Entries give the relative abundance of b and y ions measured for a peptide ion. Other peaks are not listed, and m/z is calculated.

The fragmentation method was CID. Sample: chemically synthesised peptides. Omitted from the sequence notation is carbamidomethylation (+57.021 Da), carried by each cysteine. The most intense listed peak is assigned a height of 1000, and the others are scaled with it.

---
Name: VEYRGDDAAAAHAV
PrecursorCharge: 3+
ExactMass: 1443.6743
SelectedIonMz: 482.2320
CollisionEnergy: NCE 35
mzs: [189.1234, 229.1183, 234.6319, 270.1505, 305.6690, 326.1823, 360.6692, 363.1825, 397.2194, 418.1827, 449.2067, 453.7012, 468.2565, 489.2198, 524.7383, 527.2573, 539.2936, 560.2569, 608.7889, 610.3307, 628.7864, 664.3049, 673.3102, 720.3311, 725.3577, 835.3581, 906.3952, 977.4323]
intensities: [10, 110, 30, 80, 30, 30, 20, 10, 230, 90, 40, 260, 380, 20, 100, 10, 280, 10, 1000, 160, 60, 110, 240, 20, 10, 40, 80, 20]
ann: ["y(2)", "b(2)", "y(5) 2+", "y(6) 2+", "y(7) 2+", "y(3)", "b(6) 2+", "y(8) 2+", "y(4)", "b(7) 2+", "y(10) 2+", "b(8) 2+", "y(5)", "b(9) 2+", "b(10) 2+", "y(11) 2+", "y(6)", "b(11) 2+", "y(12) 2+", "y(7)", "b(12) 2+", "b(13) 2+", "y(13) 2+", "b(6)", "y(8)", "b(7)", "b(8)", "b(9)"]

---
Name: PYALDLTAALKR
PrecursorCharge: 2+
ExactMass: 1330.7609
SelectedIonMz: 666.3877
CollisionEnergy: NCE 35
mzs: [261.1234, 303.2139, 330.2136, 332.1605, 386.7556, 416.2980, 444.2691, 445.2445, 487.3351, 500.8111, 536.3297, 558.3722, 560.2715, 579.3319, 617.8613, 659.4199, 673.3555, 772.5040, 774.4033, 845.4404, 887.5309, 916.4775, 1000.6149, 1029.5615, 1071.6521, 1157.6565, 1234.7155]
intensities: [273, 61, 30, 470, 30, 121, 76, 167, 288, 136, 439, 424, 515, 61, 242, 621, 45, 697, 121, 106, 1000, 76, 394, 76, 576, 106, 61]
ann: ["b(2)", "y(2)", "y(6) 2+", "b(3)", "y(7) 2+", "y(3)", "y(8) 2+", "b(4)", "y(4)", "y(9) 2+", "y(10) 2+", "y(5)", "b(5)", "b(11) 2+", "y(11) 2+", "y(6)", "b(6)", "y(7)", "b(7)", "b(8)", "y(8)", "b(9)", "y(9)", "b(10)", "y(10)", "b(11)", "y(11)"]

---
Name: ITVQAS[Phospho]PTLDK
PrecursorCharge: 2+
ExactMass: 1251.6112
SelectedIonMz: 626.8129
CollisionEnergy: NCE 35
mzs: [215.1390, 262.1397, 314.2074, 370.6649, 375.2238, 442.2660, 470.2128, 476.2715, 513.3031, 519.7470, 570.2708, 573.3243, 680.3015, 740.3226, 777.3542, 811.3597, 939.4183, 991.4860, 1038.4867, 1106.5129, 1139.5344]
intensities: [110, 110, 70, 20, 70, 160, 300, 50, 260, 1000, 430, 470, 20, 430, 30, 620, 40, 50, 410, 90, 60]
ann: ["b(2)", "y(2)", "b(3)", "y(6) 2+", "y(3)", "b(4)", "y(8) 2+", "y(4)", "b(5)", "y(9) 2+", "y(10) 2+", "y(5)", "b(6)", "y(6)", "b(7)", "y(7)", "y(8)", "b(9)", "y(9)", "b(10)", "y(10)"]

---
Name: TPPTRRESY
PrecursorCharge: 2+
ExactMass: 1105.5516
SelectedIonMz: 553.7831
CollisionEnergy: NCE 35
mzs: [199.1077, 269.1132, 355.2088, 397.2082, 398.1558, 406.2065, 419.7301, 454.7329, 463.2462, 503.2592, 710.3580, 811.4057, 908.4584]
intensities: [118, 59, 177, 59, 588, 353, 1000, 765, 824, 824, 59, 59, 177]
ann: ["b(2)", "y(2)", "b(6) 2+", "b(4)", "y(3)", "y(6) 2+", "b(7) 2+", "y(7) 2+", "b(8) 2+", "y(8) 2+", "y(5)", "y(6)", "y(7)"]

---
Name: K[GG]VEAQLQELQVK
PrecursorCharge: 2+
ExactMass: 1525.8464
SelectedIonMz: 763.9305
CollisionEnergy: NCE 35
mzs: [246.1812, 342.2136, 374.2398, 392.2216, 456.2509, 471.2562, 487.3239, 493.2875, 520.7722, 528.8060, 542.2933, 577.3142, 593.3273, 616.3665, 641.3435, 642.8615, 670.3519, 690.8777, 744.4250, 783.4359, 857.5091, 911.4945, 985.5677, 1040.5371, 1056.6047, 1153.6212, 1185.6473, 1281.6797, 1284.7158, 1380.7482]
intensities: [50, 220, 120, 10, 10, 260, 190, 10, 30, 20, 140, 30, 10, 620, 60, 30, 220, 100, 270, 180, 340, 150, 290, 190, 510, 240, 1000, 130, 40, 140]
ann: ["y(2)", "b(2)", "y(3)", "b(6) 2+", "b(7) 2+", "b(3)", "y(4)", "y(8) 2+", "b(8) 2+", "y(9) 2+", "b(4)", "b(9) 2+", "y(10) 2+", "y(5)", "b(10) 2+", "y(11) 2+", "b(5)", "b(11) 2+", "y(6)", "b(6)", "y(7)", "b(7)", "y(8)", "b(8)", "y(9)", "b(9)", "y(10)", "b(10)", "y(11)", "b(11)"]

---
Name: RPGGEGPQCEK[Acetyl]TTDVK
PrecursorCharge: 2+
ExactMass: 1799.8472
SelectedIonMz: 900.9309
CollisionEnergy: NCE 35
mzs: [254.1611, 361.2082, 368.2041, 462.2558, 470.2087, 497.2467, 554.2681, 563.3035, 619.7828, 624.3005, 651.3209, 652.8112, 670.3066, 717.3325, 720.8304, 733.4091, 778.3439, 779.3795, 822.8803, 827.8781, 862.4517, 939.4101, 1022.4823, 1068.4528, 1238.5582, 1247.5936, 1304.6151, 1339.6060, 1440.6536, 1490.6792, 1547.7006, 1555.6805, 1644.7534, 1654.7489]
intensities: [30, 30, 10, 70, 20, 160, 40, 90, 180, 10, 20, 20, 170, 30, 50, 110, 340, 170, 20, 270, 60, 90, 60, 240, 250, 30, 130, 120, 90, 30, 240, 1000, 20, 100]
ann: ["b(2)", "y(3)", "b(4)", "y(4)", "b(9) 2+", "b(5)", "b(6)", "y(5)", "b(11) 2+", "y(10) 2+", "b(7)", "y(11) 2+", "b(12) 2+", "y(12) 2+", "b(13) 2+", "y(6)", "b(14) 2+", "b(8)", "y(15) 2+", "b(15) 2+", "y(7)", "b(9)", "y(8)", "b(10)", "b(11)", "y(10)", "y(11)", "b(12)", "b(13)", "y(13)", "y(14)", "b(14)", "y(15)", "b(15)"]

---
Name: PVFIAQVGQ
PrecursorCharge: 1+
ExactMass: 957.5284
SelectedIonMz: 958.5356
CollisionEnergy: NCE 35
mzs: [344.1969, 431.2249, 457.2809, 502.2620, 528.3181, 615.3461, 656.3766, 755.4450, 762.4145, 812.4665]
intensities: [60, 40, 100, 50, 160, 30, 510, 1000, 50, 260]
ann: ["b(3)", "y(4)", "b(4)", "y(5)", "b(5)", "y(6)", "b(6)", "b(7)", "y(7)", "b(8)"]

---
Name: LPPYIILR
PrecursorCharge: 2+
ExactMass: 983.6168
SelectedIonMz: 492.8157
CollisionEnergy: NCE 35
mzs: [211.1441, 288.2030, 387.7473, 401.2871, 436.2737, 471.2602, 514.3712, 584.3442, 677.4344, 697.4283, 774.4872, 810.5124, 871.5400]
intensities: [220, 10, 260, 20, 690, 20, 30, 20, 20, 10, 1000, 10, 10]
ann: ["b(2)", "y(2)", "y(6) 2+", "y(3)", "y(7) 2+", "b(4)", "y(4)", "b(5)", "y(5)", "b(6)", "y(6)", "b(7)", "y(7)"]

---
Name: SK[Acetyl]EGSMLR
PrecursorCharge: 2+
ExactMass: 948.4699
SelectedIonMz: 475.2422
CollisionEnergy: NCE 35
mzs: [175.1190, 222.6081, 258.1448, 288.2030, 387.1874, 388.1864, 419.2435, 431.7262, 444.2089, 506.2755, 563.2970, 662.2814, 692.3396, 775.3655]
intensities: [50, 70, 380, 30, 250, 50, 50, 60, 30, 40, 420, 10, 1000, 30]
ann: ["y(1)", "b(4) 2+", "b(2)", "y(2)", "b(3)", "b(7) 2+", "y(3)", "y(7) 2+", "b(4)", "y(4)", "y(5)", "b(6)", "y(6)", "b(7)"]

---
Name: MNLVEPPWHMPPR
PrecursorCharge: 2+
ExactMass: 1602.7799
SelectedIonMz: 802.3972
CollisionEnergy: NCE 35
mzs: [246.0907, 359.1747, 369.2245, 458.2432, 460.7316, 500.2650, 509.2580, 573.7793, 587.2858, 623.3135, 637.3239, 666.8150, 679.8555, 684.3385, 715.3414, 736.8770, 781.3913, 823.4032, 920.4559, 967.4706, 1017.5087, 1104.5295, 1146.5513, 1235.5699, 1245.6198, 1358.7037, 1429.6755]
intensities: [30, 149, 164, 60, 30, 119, 224, 45, 119, 45, 90, 15, 90, 15, 15, 119, 90, 30, 60, 30, 1000, 104, 284, 254, 75, 15, 30]
ann: ["b(2)", "b(3)", "y(3)", "b(4)", "y(7) 2+", "y(4)", "y(8) 2+", "y(9) 2+", "b(5)", "y(10) 2+", "y(5)", "b(11) 2+", "y(11) 2+", "b(6)", "b(12) 2+", "y(12) 2+", "b(7)", "y(6)", "y(7)", "b(8)", "y(8)", "b(9)", "y(9)", "b(10)", "y(10)", "y(11)", "b(12)"]

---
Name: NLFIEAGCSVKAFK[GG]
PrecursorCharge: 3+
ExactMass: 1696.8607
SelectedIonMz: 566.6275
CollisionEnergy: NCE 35
mzs: [228.1343, 261.1557, 375.2027, 408.2242, 477.2473, 479.2613, 488.2867, 505.7580, 541.2766, 605.7979, 607.3562, 617.3293, 645.8292, 662.3399, 688.3665, 706.4246, 719.3634, 735.8741, 792.4161, 793.4567, 1210.5885]
intensities: [130, 80, 180, 20, 20, 20, 60, 50, 50, 250, 50, 10, 20, 620, 30, 20, 20, 1000, 50, 30, 20]
ann: ["b(2)", "y(1)", "b(3)", "y(2)", "y(7) 2+", "y(3)", "b(4)", "y(8) 2+", "y(9) 2+", "y(10) 2+", "y(4)", "b(5)", "b(12) 2+", "y(11) 2+", "b(6)", "y(5)", "b(13) 2+", "y(12) 2+", "y(13) 2+", "y(6)", "y(10)"]

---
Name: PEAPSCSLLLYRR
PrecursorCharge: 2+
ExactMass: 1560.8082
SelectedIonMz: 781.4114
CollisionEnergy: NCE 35
mzs: [298.1397, 584.3188, 632.8452, 668.3637, 732.8850, 920.5676, 1387.7039]
intensities: [30, 20, 100, 1000, 20, 10, 50]
ann: ["b(3)", "y(9) 2+", "y(10) 2+", "y(11) 2+", "y(12) 2+", "y(7)", "b(12)"]

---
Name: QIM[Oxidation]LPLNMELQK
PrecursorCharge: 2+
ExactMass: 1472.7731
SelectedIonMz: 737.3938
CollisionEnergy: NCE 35
mzs: [242.1499, 275.1714, 388.2554, 389.1853, 486.7628, 502.2694, 517.2980, 599.3221, 616.8225, 648.3385, 673.3646, 712.4062, 762.3815, 826.4492, 875.4655, 957.4896, 972.5182, 1085.6023, 1086.5322, 1232.6377, 1327.6748, 1345.7218]
intensities: [20, 20, 30, 60, 60, 80, 70, 20, 110, 60, 290, 50, 90, 20, 30, 10, 1000, 140, 70, 140, 20, 20]
ann: ["b(2)", "y(2)", "y(3)", "b(3)", "y(8) 2+", "b(4)", "y(4)", "b(5)", "y(10) 2+", "y(5)", "y(11) 2+", "b(6)", "y(6)", "b(7)", "y(7)", "b(8)", "y(8)", "y(9)", "b(9)", "y(10)", "b(11)", "y(11)"]

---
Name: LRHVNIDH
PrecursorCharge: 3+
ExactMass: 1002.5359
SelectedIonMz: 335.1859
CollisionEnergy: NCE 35
mzs: [156.0768, 204.1293, 253.6635, 270.1924, 271.1037, 299.1532, 310.6850, 367.2270, 384.1878, 407.2514, 424.7405, 445.7332, 498.2307, 506.3198, 597.2991, 620.3627]
intensities: [290, 120, 170, 100, 160, 310, 440, 170, 260, 1000, 440, 90, 550, 80, 50, 30]
ann: ["y(1)", "b(3) 2+", "b(4) 2+", "b(2)", "y(2)", "y(5) 2+", "b(5) 2+", "b(6) 2+", "y(3)", "b(3)", "b(7) 2+", "y(7) 2+", "y(4)", "b(4)", "y(5)", "b(5)"]